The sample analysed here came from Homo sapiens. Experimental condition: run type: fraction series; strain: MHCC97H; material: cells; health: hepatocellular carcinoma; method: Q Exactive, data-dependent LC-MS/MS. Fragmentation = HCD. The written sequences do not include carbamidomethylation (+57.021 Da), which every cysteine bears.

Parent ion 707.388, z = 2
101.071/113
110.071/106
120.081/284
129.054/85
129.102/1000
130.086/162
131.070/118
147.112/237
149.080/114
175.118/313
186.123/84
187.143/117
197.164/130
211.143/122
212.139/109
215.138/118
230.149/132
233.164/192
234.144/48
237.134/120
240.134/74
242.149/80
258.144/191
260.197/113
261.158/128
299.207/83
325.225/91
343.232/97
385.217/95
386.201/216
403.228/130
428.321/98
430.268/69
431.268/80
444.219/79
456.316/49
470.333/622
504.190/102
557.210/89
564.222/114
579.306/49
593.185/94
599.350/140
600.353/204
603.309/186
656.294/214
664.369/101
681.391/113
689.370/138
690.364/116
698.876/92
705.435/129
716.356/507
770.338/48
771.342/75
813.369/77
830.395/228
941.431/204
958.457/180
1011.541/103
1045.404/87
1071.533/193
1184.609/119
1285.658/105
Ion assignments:
147.112  y1 +K
403.228  y3 +QQ
716.356  y6 +PTD
830.395  y7 +N
958.457  y8 +Q
1071.533  y9 +I
1184.609  y10 +I
1285.658  y11 +T
230.149  b2 +KT
343.232  b3 +I
456.316  b4 +I
1011.541  b9
129.102  y1-H2O
130.086  y1-NH3
258.144  y2-NH3
385.217  y3-H2O
386.201  y3-NH3
813.369  y7-NH3
941.431  y8-NH3
212.139  b2-H2O
325.225  b3-H2O
681.391  b6-NH3
428.321  a4
698.876  prec-NH3^2+
101.071  imm Q
Ranking:
- KTIIQNPTDQQK 99%
PTMs: none
Matched intensity: 47%
Source protein: Proliferation-associated protein 2G4 (PA2G4, Q9UQ80)
Organism: Homo sapiens
Observed mass: 1412.761 Da